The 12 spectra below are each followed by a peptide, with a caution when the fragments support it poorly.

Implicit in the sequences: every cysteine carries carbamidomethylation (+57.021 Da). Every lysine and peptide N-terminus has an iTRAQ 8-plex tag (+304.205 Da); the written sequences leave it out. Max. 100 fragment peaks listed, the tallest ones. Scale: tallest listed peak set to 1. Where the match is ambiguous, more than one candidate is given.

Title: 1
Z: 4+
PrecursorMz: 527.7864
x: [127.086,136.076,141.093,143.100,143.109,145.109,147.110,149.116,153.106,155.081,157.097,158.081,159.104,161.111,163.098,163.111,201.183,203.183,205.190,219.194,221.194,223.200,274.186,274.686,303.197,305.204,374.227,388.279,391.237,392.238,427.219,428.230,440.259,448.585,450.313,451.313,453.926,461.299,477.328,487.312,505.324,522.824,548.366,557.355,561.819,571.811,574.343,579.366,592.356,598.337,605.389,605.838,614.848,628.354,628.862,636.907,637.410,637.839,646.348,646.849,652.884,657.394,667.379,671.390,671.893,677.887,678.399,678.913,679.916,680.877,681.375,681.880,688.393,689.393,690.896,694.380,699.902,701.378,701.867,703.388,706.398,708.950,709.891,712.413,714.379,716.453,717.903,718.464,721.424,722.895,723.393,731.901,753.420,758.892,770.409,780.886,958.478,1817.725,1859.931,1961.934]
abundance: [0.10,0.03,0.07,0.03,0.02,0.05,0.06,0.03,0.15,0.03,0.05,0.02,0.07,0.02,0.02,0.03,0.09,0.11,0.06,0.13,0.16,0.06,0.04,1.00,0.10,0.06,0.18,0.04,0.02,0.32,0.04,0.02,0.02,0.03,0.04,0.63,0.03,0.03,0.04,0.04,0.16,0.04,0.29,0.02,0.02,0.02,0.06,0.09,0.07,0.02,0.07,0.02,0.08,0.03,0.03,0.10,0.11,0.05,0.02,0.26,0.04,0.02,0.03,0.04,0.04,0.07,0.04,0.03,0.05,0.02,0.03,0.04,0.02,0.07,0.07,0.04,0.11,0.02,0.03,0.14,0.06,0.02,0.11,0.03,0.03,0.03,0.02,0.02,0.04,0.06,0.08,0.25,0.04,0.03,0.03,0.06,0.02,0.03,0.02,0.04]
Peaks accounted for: 451.31 [y1 +K], 548.37 [y2 +P], 274.69 [y2(2+)], 605.39 [y3 +G], 303.20 [y3(2+)], 718.46 [y4 +L], 571.81 [y7(2+) +RTS(ph)], 628.35 [y8(2+) +L], 701.87 [y9(2+) +M(ox)], 758.89 [y10(2+) +N], 392.24 [b1 +S], 505.32 [b2 +I], 592.36 [b3 +S], 706.40 [b4 +N], 561.82 [b7(2+) +M(ox)LR], 780.89 [b11(2+)], 522.82 [y7-H3PO4(2+)], 579.37 [y8-H3PO4(2+)], 652.88 [y9-H3PO4(2+)], 753.42 [y11-H3PO4(2+)], 487.31 [b2-H2O], 574.34 [b3-H2O], 688.39 [b4-H2O], 646.85 [b9-H3PO4(2+)], 703.39 [b10-H3PO4(2+)], 731.90 [b11-H3PO4(2+)], 477.33 [a2], 678.40 [a4], 127.09 [internal GP-CO], 155.08 [internal GP], 305.20 [intact tag], 628.86 [y8(2+) iso1]
Best match: SISNM(ox)LRTS(ph)LGPK
Confidence: likely, 70%
Close rivals: SISNM(ox)LRT(ph)SLGPK (unlikely, 30%)

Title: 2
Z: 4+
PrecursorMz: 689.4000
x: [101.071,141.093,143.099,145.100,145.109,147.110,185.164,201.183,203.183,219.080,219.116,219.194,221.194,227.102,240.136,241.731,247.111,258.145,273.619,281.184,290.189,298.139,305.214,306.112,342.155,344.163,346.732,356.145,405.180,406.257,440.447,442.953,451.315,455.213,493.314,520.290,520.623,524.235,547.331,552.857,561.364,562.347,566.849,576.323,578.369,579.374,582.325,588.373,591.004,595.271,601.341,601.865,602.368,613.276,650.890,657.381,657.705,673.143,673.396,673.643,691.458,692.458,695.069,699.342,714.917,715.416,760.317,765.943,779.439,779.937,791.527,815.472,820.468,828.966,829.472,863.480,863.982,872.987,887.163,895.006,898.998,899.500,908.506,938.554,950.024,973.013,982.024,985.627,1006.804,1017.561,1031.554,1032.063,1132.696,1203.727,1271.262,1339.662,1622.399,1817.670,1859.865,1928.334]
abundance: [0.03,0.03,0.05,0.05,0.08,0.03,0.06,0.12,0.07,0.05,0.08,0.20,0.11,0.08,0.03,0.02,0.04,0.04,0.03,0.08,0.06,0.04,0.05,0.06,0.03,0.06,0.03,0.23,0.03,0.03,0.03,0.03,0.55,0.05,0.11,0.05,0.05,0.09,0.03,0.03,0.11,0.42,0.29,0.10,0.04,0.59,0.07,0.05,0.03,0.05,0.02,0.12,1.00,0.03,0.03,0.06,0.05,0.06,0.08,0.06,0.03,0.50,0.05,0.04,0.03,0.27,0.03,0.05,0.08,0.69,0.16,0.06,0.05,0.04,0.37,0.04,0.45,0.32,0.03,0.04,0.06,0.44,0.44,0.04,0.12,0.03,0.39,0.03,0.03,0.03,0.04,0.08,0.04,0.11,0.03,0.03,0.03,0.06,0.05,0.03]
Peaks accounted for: 451.32 [y1 +K], 579.37 [y2 +Q], 290.19 [y2(2+)], 692.46 [y3 +L], 346.73 [y3(2+)], 791.53 [y4 +V], 938.55 [y5 +M(ox)], 406.26 [b1 +T], 985.63 [b3 +FK], 493.31 [b3(2+)], 1132.70 [b4 +F], 566.85 [b4(2+)], 1203.73 [b5 +A], 602.37 [b5(2+)], 650.89 [b6(2+) +P], 715.42 [b7(2+) +E], 779.94 [b8(2+) +E], 829.47 [b9(2+) +V], 872.99 [b10(2+) +S], 908.51 [b11(2+) +A], 982.02 [b12(2+) +M(ox)], 1031.55 [b13(2+) +V], 561.36 [y2-H2O], 562.35 [y2-NH3], 820.47 [b9-H2O(2+)], 863.98 [b10-H2O(2+)], 899.50 [b11-H2O(2+)], 973.01 [b12-H2O(2+)], 673.14 [p-CH4SO(4+)], 219.08 [internal AM(ox)], 219.12 [internal FA], 227.10 [internal PE], 240.14 [internal VSA-H2O], 247.11 [internal M(ox)V], 258.15 [internal VSA], 298.14 [internal APE], 306.11 [internal SAM(ox)], 356.15 [internal PEE], 405.18 [internal VSAM(ox)], 455.21 [internal PEEV], 613.28 [internal PEEVSA], 101.07 [imm(Q)], 305.21 [intact tag], 673.40 [p-CH4SO(4+) iso1], 673.64 [p-CH4SO(4+) iso2], 1032.06 [b13(2+) iso1]
Best match: TFKFAPEEVSAM(ox)VLQK isolated at M+1
Confidence: confident, 99%

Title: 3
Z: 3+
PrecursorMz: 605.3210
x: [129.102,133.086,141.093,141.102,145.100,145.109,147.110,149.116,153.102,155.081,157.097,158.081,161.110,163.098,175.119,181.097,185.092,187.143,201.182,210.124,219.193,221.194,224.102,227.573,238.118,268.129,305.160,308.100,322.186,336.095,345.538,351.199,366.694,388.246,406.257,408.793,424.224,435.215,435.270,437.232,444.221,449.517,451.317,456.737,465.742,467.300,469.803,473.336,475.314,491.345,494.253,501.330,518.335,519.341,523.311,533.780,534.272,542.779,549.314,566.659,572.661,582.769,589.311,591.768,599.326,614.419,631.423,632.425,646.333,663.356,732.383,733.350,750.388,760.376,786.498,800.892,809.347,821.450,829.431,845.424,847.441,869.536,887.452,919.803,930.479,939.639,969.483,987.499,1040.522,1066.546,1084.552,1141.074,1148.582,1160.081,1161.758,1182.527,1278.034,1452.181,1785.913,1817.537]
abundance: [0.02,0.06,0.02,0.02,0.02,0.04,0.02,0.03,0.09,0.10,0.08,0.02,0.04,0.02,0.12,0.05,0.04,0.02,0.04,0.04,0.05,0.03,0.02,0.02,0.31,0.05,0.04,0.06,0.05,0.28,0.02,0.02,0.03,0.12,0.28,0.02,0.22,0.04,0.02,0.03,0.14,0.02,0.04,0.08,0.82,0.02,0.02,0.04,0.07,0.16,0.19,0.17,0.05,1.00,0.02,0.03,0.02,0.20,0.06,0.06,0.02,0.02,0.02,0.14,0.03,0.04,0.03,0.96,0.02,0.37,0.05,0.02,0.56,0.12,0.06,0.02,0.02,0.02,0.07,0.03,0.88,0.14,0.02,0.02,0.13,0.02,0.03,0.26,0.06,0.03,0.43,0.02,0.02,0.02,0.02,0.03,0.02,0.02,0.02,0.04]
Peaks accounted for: 175.12 [y1 +R], 322.19 [y2 +F], 435.27 [y3 +L], 549.31 [y4 +N], 663.36 [y6 +GG], 750.39 [y7 +S], 847.44 [y8 +P], 424.22 [y8(2+)], 1182.53 [y11 +PGT(ph)], 591.77 [y11(2+)], 406.26 [b1 +T], 519.34 [b2 +L], 632.43 [b3 +L], 786.50 [b5 +PG], 305.16 [y2-NH3], 589.31 [y5-NH3], 646.33 [y6-NH3], 732.38 [y7-H2O], 366.69 [y7-H2O(2+)], 829.43 [y8-H2O], 930.48 [y9-H3PO4], 465.74 [y9-H3PO4(2+)], 987.50 [y10-H3PO4], 494.25 [y10-H3PO4(2+)], 1084.55 [y11-H3PO4], 542.78 [y11-H3PO4(2+)], 501.33 [b2-H2O], 614.42 [b3-H2O], 869.54 [b6-H3PO4], 491.35 [a2], 572.66 [p-H3PO4(3+)], 155.08 [internal PG], 157.10 [internal PS-CO], 185.09 [internal PS], 336.10 [internal PGT(ph)]
Best match: TLLPGT(ph)PSGGNLFR
Confidence: confident, 99%

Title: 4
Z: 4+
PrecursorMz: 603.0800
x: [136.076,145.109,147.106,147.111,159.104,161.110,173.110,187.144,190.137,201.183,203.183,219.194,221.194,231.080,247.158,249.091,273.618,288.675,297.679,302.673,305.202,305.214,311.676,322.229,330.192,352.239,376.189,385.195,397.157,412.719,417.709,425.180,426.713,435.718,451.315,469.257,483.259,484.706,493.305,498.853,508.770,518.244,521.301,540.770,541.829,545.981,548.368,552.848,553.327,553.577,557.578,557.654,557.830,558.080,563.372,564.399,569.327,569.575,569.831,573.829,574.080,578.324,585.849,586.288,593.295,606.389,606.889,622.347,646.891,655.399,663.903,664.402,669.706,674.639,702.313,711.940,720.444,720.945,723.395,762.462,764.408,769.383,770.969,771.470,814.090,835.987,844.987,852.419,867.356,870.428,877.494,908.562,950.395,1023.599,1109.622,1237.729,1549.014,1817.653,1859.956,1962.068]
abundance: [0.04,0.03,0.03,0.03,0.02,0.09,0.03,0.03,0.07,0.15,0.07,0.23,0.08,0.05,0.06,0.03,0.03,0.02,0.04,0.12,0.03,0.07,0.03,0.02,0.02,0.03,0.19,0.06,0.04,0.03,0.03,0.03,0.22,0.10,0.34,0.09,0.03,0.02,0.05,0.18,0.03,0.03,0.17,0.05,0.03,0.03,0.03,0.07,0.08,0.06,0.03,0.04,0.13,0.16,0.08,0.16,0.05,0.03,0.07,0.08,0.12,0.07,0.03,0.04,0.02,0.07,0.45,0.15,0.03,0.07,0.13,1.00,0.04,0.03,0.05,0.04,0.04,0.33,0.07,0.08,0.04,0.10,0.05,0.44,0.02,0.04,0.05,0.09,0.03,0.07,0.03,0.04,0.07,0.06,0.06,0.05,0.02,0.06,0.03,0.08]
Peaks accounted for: none
Best match: unassigned

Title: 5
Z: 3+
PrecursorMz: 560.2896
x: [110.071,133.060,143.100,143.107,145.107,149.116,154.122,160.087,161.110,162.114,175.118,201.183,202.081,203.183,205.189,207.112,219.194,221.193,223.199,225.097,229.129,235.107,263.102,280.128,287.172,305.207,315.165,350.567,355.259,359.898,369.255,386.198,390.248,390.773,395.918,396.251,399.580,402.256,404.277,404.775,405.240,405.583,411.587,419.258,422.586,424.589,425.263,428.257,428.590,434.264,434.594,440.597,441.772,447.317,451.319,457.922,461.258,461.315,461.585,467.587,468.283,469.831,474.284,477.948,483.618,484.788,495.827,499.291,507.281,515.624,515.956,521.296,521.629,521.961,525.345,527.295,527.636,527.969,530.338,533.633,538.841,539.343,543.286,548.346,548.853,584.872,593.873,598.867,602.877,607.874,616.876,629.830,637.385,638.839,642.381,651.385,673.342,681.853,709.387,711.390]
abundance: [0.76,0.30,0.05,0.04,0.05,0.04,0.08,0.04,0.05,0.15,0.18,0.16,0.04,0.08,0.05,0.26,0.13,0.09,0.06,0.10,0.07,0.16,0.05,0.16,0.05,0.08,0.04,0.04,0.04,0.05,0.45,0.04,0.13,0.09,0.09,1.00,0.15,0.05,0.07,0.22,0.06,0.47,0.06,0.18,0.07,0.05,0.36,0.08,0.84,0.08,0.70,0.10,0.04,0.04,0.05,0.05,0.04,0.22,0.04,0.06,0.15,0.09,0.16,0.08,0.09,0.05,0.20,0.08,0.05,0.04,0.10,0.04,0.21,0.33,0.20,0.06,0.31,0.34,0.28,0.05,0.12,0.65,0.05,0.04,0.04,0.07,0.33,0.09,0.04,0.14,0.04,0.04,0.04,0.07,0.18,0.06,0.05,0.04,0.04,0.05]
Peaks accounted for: 133.06 [y1 +N], 280.13 [y2 +F], 369.26 [b1(2+) +K], 404.78 [b2(2+) +A], 461.32 [b3(2+) +L], 263.10 [y2-NH3], 495.83 [b4-H3PO4(2+)], 539.34 [b5-H3PO4(2+)], 607.87 [b6-H3PO4(2+)], 651.39 [b7-H3PO4(2+)], 527.64 [p-H3PO4(3+)], 110.07 [imm(H)], 305.21 [intact tag], 527.97 [p-H3PO4(3+) iso1]
Best match: KALS(ph)SHSFN
Confidence: likely, 70%
Close rivals: KALSS(ph)HSFN (unlikely, 15%)

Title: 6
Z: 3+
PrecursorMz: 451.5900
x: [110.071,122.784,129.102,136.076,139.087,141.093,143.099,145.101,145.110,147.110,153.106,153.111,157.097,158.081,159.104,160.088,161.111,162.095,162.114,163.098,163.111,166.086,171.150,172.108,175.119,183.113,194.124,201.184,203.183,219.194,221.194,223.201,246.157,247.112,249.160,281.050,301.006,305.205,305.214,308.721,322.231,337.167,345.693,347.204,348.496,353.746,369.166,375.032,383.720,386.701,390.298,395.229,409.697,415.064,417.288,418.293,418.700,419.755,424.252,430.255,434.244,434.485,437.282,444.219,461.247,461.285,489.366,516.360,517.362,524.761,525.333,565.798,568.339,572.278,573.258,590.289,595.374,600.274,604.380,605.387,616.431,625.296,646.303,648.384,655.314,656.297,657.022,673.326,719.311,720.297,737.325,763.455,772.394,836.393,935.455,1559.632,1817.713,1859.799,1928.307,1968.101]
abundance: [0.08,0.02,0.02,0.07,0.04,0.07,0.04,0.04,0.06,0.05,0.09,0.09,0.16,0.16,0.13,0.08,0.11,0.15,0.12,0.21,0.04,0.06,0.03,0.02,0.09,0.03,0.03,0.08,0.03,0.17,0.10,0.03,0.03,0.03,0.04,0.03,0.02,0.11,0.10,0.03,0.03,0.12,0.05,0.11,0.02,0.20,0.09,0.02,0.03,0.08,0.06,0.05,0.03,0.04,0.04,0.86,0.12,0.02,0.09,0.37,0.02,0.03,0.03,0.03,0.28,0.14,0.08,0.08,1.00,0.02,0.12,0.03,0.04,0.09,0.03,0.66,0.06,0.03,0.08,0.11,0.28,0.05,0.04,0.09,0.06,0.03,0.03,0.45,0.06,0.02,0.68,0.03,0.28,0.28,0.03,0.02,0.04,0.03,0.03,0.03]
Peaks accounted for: 175.12 [y1 +R], 246.16 [y2 +A], 347.20 [y3 +T], 461.25 [y4 +N], 590.29 [y5 +E], 737.33 [y6 +M(ox)], 369.17 [y6(2+)], 836.39 [y7 +V], 418.70 [y7(2+)], 935.46 [y8 +V], 418.29 [b1 +L], 517.36 [b2 +V], 616.43 [b3 +V], 444.22 [y4-NH3], 572.28 [y5-H2O], 573.26 [y5-NH3], 673.33 [y6-CH4SO], 719.31 [y6-H2O], 720.30 [y6-NH3], 337.17 [y6-CH4SO(2+)], 772.39 [y7-CH4SO], 386.70 [y7-CH4SO(2+)], 409.70 [y7-H2O(2+)], 390.30 [a1], 489.37 [a2], 430.26 [p-CH4SO(3+)], 247.11 [internal VM(ox)], 305.21 [intact tag]
Best match: LVVM(ox)ENTAR
Confidence: confident, 99%

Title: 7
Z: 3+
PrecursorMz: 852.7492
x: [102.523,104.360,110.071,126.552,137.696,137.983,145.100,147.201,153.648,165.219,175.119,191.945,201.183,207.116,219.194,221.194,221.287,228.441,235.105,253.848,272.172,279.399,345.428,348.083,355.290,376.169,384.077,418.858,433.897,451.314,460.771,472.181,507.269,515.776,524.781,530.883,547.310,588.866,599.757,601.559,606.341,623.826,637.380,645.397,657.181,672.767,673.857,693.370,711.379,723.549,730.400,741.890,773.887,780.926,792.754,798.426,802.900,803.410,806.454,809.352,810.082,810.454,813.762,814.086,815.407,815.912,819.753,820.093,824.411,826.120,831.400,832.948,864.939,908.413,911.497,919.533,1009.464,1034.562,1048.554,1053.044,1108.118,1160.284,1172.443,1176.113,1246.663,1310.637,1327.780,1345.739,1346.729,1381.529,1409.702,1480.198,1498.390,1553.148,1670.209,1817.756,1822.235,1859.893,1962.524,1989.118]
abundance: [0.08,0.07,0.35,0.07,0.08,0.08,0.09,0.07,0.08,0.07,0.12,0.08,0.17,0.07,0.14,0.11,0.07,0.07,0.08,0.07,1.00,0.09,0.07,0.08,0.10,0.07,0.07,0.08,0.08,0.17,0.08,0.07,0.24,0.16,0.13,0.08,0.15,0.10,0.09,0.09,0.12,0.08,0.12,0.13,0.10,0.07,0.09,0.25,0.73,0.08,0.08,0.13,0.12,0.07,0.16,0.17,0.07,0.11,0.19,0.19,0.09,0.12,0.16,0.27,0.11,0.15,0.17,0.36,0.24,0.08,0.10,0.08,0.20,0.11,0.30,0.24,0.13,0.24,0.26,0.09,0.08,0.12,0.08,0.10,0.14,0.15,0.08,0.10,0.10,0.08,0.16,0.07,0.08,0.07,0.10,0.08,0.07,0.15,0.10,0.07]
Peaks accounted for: none
Best match: unknown

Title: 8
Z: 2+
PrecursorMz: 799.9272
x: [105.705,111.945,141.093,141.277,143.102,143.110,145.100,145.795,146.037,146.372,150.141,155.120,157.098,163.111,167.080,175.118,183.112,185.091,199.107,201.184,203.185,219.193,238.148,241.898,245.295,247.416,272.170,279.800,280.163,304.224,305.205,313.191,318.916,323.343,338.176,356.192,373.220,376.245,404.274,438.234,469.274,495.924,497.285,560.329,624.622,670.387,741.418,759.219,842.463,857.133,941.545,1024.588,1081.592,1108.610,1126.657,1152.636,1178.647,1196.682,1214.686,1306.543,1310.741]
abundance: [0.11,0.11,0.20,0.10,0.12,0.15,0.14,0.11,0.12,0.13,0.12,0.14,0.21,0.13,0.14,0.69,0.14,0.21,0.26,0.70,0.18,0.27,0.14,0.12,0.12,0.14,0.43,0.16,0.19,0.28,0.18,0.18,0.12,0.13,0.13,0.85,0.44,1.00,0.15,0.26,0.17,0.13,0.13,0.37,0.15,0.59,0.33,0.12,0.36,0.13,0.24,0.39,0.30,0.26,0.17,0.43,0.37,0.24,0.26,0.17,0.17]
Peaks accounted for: 175.12 [y1 +R], 373.22 [y3 +PT], 670.39 [y6 +PSL], 741.42 [y7 +A], 842.46 [y8 +T], 941.55 [y9 +V], 376.25 [b1 +A], 356.19 [y3-NH3], 469.27 [y4-NH3], 1024.59 [y10-H3PO4], 560.33 [b3-H3PO4]
Best match: ATT(ph)VTAPSLPTR
Confidence: probable, 85%
Close rivals: AT(ph)TVTAPSLPTR (unlikely, 10%)

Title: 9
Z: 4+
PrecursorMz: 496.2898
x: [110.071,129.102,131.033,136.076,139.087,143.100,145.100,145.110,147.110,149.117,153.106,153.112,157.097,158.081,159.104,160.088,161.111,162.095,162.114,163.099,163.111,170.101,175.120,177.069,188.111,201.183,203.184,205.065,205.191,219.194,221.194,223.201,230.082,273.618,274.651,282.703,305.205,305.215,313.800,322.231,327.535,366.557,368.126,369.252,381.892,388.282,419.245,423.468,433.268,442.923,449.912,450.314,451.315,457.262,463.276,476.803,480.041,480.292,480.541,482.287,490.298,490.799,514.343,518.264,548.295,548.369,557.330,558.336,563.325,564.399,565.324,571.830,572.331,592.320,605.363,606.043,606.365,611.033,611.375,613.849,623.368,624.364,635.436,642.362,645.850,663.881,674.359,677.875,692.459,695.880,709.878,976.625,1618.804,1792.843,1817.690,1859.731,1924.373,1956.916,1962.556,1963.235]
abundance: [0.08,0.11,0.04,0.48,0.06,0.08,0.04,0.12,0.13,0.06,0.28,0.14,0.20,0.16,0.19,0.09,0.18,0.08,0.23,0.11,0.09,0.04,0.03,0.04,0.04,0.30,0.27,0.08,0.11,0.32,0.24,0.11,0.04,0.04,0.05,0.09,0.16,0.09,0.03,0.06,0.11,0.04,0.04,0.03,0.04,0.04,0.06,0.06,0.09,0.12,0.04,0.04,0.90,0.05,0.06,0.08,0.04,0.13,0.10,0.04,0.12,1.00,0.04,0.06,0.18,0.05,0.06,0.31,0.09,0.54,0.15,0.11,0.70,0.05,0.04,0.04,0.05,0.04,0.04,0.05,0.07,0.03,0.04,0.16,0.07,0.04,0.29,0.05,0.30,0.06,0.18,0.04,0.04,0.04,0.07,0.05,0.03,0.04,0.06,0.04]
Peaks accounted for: 451.32 [y1 +K], 564.40 [y2 +L], 282.70 [y2(2+)], 635.44 [y3 +A], 692.46 [y4 +G], 433.27 [b1 +Q], 548.30 [b2 +D], 490.80 [b3(2+) +K], 572.33 [b4(2+) +Y], 645.85 [b5(2+) +M(ox)], 674.36 [b6(2+) +G], 709.88 [b7(2+) +A], 482.29 [b3-NH3(2+)], 563.33 [b4-H2O(2+)], 480.29 [p-CH4SO(4+)], 368.13 [internal YM(ox)G], 136.08 [imm(Y)], 305.22 [intact tag], 480.54 [p-CH4SO(4+) iso1]
Best match: QDKYM(ox)GALK
Confidence: confident, 99%

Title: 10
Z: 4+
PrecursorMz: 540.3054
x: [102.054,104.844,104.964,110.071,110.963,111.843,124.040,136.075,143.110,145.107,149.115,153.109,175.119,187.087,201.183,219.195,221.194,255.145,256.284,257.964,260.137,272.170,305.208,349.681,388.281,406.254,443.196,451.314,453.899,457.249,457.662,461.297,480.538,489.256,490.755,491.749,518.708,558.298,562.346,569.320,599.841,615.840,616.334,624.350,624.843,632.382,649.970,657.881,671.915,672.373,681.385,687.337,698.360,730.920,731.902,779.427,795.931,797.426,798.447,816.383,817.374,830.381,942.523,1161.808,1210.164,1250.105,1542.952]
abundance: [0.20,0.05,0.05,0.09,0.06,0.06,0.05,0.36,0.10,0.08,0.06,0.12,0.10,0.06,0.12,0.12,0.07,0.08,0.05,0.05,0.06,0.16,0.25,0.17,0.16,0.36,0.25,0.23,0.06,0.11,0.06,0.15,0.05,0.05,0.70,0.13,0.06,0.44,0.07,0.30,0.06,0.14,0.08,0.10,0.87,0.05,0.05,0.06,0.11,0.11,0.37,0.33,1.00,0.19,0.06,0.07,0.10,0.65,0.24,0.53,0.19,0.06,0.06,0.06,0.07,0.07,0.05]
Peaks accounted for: 175.12 [y1 +R], 272.17 [y2 +P], 457.25 [y4 +AN], 558.30 [y5 +T], 687.34 [y6 +E], 816.38 [y7 +E], 624.84 [y8(2+) +K], 681.39 [y9(2+) +L], 730.92 [y10(2+) +V], 406.25 [b1 +T], 569.32 [b2 +Y], 698.36 [b3 +E], 797.43 [b4 +V], 671.92 [b6(2+) +LK], 255.15 [y2-NH3], 615.84 [y8-H2O(2+)], 616.33 [y8-NH3(2+)], 672.37 [y9-H2O(2+)], 779.43 [b4-H2O], 562.35 [internal KE], 102.05 [imm(E)], 136.08 [imm(Y)], 305.21 [intact tag], 817.37 [y7 iso1]
Best match: TYEVLKEETANPR
Confidence: confident, 99%

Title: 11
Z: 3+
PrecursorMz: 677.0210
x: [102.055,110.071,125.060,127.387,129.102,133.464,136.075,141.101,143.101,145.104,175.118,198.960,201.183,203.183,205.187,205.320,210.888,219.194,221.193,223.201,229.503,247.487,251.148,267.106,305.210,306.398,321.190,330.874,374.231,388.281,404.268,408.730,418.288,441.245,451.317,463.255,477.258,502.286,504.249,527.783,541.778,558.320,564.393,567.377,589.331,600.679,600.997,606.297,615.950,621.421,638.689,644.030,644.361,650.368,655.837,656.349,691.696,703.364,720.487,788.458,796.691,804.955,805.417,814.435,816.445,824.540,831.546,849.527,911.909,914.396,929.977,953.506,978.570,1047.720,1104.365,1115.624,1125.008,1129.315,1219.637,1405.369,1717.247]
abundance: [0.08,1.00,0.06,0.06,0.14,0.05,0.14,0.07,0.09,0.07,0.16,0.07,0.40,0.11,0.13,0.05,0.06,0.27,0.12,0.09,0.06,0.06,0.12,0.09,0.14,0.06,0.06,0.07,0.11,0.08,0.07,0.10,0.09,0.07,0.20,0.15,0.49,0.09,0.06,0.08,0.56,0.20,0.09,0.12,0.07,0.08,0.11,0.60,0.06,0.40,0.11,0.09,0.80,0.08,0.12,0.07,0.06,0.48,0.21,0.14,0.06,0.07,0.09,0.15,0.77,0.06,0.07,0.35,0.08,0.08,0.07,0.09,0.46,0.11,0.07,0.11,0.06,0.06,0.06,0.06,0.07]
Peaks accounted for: 564.39 [y2 +KL], 621.42 [y3 +G], 720.49 [y4 +V], 849.53 [y5 +E], 978.57 [y6 +E], 1115.62 [y7 +H], 558.32 [y7(2+)], 502.29 [b2-H3PO4], 589.33 [b3-H3PO4], 703.36 [b4-H3PO4], 816.45 [b5-H3PO4], 953.51 [b6-H3PO4], 477.26 [b6-H3PO4(2+)], 541.78 [b7-H3PO4(2+)], 606.30 [b8-H3PO4(2+)], 655.84 [b9-H3PO4(2+)], 644.36 [p-H3PO4(3+)], 251.15 [internal LH], 267.11 [internal HE], 102.06 [imm(E)], 110.07 [imm(H)], 305.21 [intact tag], 656.35 [b9-H3PO4(2+) iso1]
Best match: S(ph)QSNLHEEVGKL
Confidence: likely, 75%
Close rivals: SQS(ph)NLHEEVGKL (unlikely, 20%)

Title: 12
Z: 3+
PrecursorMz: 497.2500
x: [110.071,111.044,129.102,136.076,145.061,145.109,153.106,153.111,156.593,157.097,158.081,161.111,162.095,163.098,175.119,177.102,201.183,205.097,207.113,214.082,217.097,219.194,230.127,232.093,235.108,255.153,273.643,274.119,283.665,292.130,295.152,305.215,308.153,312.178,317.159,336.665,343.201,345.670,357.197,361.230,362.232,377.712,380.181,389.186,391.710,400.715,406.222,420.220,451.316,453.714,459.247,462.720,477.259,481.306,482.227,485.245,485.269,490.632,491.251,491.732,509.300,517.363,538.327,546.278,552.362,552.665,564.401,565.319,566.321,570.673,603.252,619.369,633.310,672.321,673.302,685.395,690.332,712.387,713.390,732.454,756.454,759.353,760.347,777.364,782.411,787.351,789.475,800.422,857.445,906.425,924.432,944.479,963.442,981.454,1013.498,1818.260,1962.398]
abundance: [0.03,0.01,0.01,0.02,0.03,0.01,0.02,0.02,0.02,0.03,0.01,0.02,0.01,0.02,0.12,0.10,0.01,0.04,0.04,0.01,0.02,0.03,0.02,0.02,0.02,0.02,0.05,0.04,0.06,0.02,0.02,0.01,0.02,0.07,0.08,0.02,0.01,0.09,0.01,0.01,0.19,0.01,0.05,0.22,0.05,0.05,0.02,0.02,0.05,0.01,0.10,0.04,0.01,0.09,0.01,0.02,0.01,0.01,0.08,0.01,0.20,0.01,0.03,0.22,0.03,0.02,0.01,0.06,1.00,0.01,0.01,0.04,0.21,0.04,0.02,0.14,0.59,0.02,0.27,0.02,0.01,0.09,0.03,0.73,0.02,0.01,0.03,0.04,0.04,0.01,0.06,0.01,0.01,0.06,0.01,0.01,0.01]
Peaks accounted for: 175.12 [y1 +R], 312.18 [y2 +H], 156.59 [y2(2+)], 459.25 [y3 +F], 230.13 [y3(2+)], 546.28 [y4 +S], 273.64 [y4(2+)], 633.31 [y5 +S], 317.16 [y5(2+)], 690.33 [y6 +G], 345.67 [y6(2+)], 777.36 [y7 +S], 389.19 [y7(2+)], 924.43 [y8 +F], 462.72 [y8(2+)], 981.45 [y9 +G], 362.23 [b1 +G], 509.30 [b2 +F], 566.32 [b3 +G], 713.39 [b4 +F], 800.42 [b5 +S], 857.45 [b6 +G], 944.48 [b7 +S], 295.15 [y2-NH3], 308.15 [y5-H2O(2+)], 672.32 [y6-H2O], 673.30 [y6-NH3], 336.67 [y6-H2O(2+)], 759.35 [y7-H2O], 380.18 [y7-H2O(2+)], 906.43 [y8-H2O], 453.71 [y8-H2O(2+)], 963.44 [y9-H2O], 482.23 [y9-H2O(2+)], 782.41 [b5-H2O], 1013.50 [b8-H2O], 481.31 [a2], 538.33 [a3], 685.40 [a4], 491.25 [p-H2O(3+)], 145.06 [internal SG], 177.10 [internal FG-CO], 205.10 [internal FG], 207.11 [internal FS-CO], 214.08 [internal SGS-H2O], 217.10 [internal FS-H2O], 232.09 [internal SGS], 235.11 [internal FS], 274.12 [internal GFS-H2O], 292.13 [internal GFS], 110.07 [imm(H)], 305.22 [intact tag], 760.35 [y7-H2O iso1]
Best match: GFGFSGSSFHR
Confidence: confident, 99%

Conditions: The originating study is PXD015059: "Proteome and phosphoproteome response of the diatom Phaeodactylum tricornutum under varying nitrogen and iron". Source organism: Phaeodactylum tricornutum. Trypsin digestion, iTRAQ 8-plex labelling, fractionation, IMAC phosphopeptide enrichment for phospho runs, LC-MS/MS on LTQ Orbitrap Velos or Velos Pro. For these measurements the instrument was LTQ Orbitrap Velos.